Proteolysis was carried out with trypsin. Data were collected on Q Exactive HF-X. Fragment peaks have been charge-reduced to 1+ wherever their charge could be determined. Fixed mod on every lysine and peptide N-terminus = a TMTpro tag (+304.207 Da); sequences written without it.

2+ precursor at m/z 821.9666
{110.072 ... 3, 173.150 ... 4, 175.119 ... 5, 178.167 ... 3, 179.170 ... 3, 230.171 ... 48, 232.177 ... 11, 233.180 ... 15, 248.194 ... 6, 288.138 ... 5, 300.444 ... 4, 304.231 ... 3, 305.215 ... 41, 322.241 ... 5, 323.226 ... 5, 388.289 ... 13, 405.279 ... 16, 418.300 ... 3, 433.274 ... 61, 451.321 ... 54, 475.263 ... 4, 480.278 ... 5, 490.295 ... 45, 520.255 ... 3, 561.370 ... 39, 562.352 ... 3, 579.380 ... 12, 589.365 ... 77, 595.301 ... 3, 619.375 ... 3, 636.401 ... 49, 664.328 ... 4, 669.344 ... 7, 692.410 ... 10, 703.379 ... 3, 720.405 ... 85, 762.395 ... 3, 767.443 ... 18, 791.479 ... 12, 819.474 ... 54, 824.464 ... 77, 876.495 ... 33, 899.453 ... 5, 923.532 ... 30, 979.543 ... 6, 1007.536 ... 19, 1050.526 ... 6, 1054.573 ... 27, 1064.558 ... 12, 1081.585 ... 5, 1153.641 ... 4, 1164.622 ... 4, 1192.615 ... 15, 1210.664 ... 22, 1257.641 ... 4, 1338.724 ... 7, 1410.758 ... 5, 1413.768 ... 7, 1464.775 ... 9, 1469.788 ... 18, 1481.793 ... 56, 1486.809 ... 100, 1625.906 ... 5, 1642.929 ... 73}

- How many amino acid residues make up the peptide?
  Residues: 10.

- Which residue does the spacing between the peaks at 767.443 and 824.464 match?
  Gap 57.021: glycine (G), residue mass 57.021.

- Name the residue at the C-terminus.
  It is lysine (K).

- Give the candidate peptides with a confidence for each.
  - QGVMVGMGQK: 99%

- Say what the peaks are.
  [(288.138, "GVM internal"), (305.215, "tag ion"), (405.279, "a_1"), (433.274, "b_1"), (451.321, "y_1"), (490.295, "b_2"), (561.370, "a_3"), (562.352, "y_2-NH3"), (579.380, "y_2"), (589.365, "b_3"), (619.375, "y_3-NH3"), (636.401, "y_3"), (692.410, "a_4"), (703.379, "b_4-NH3"), (720.405, "b_4"), (767.443, "y_4"), (791.479, "a_5"), (819.474, "b_5"), (824.464, "y_5"), (876.495, "b_6"), (923.532, "y_6"), (979.543, "a_7"), (1007.536, "b_7"), (1054.573, "y_7"), (1064.558, "b_8"), (1153.641, "y_8"), (1164.622, "a_9"), (1192.615, "b_9"), (1210.664, "y_9"), (1642.929, "p")]

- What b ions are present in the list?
  b1, b2, b3, b4, b5, b6, b7, b8 and b9.

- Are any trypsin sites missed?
  Missed sites: 0.

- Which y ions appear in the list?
  y1, y2, y3, y4, y5, y6, y7, y8 and y9.